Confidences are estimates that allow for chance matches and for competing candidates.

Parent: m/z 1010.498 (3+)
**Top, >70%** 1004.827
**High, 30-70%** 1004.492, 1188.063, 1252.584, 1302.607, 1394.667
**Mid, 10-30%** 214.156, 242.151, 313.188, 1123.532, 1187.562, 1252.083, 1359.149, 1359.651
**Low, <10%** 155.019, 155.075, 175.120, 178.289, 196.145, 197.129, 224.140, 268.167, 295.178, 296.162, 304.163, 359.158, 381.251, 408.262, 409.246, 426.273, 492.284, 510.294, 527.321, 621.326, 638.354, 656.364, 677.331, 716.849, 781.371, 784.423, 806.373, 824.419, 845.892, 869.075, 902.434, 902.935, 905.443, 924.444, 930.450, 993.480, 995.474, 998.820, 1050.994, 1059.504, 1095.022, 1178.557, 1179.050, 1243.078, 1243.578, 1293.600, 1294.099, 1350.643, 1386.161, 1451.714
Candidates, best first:
* QIALTEQGAQWLEENREQVEMIEER: confident, 99%
Formula: C128H205N37O46S | Calculated mass: 3028.4560 Da | Intensity explained: 92% | Bonds covered: 18 of 24 | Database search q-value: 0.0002 | Taxon: Escherichia coli | Precursor neutral mass: 3028.472 Da | Residues the ladder does not order: Q1-I2, N15-Q18, M21-E23
Ions assigned: 175.120 = y1, 214.156 = a2, 224.140 = b2-H2O, 242.151 = b2, 295.178 = b3-H2O, 296.162 = b3-NH3, 304.163 = y2, 313.188 = b3, 359.158 = internal-TEQ, 408.262 = b4-H2O, 409.246 = b4-NH3, 426.273 = b4, 510.294 = b5-NH3, 527.321 = b5, 638.354 = b6-H2O, 656.364 = b6, 677.331 = y5, 716.849 = y11++, 781.371 = y12++, 784.423 = b7, 806.373 = y6, 824.419 = b8-NH3, 845.892 = y13++, 902.434 = y14++, 902.935 = y14++ iso1, 905.443 = y7, 995.474 = y15++, 1004.492 = parent-H2O+++, 1004.827 = parent-NH3+++, 1050.994 = y16-NH3++, 1059.504 = y16++, 1095.022 = y17++, 1123.532 = y18++, 1178.557 = y19-H2O++, 1179.050 = y19-NH3++, 1187.562 = y19++, 1188.063 = y19++ iso1, 1243.078 = y20-H2O++, 1243.578 = y20-NH3++, 1252.083 = y20++, 1252.584 = y20++ iso1, 1293.600 = y21-H2O++, 1294.099 = y21-NH3++, 1302.607 = y21++, 1350.643 = y22-NH3++, 1359.149 = y22++, 1359.651 = y22++ iso1, 1386.161 = y23-NH3++, 1394.667 = y23++, 1451.714 = b13-NH3

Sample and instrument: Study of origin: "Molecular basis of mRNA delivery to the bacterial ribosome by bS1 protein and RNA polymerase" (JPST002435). Species: Escherichia coli. Sample conditions: fraction: peptide SEC fraction 7. The protease used was trypsin. Instrument and fragmentation method: Orbitrap Fusion Lumos, HCD.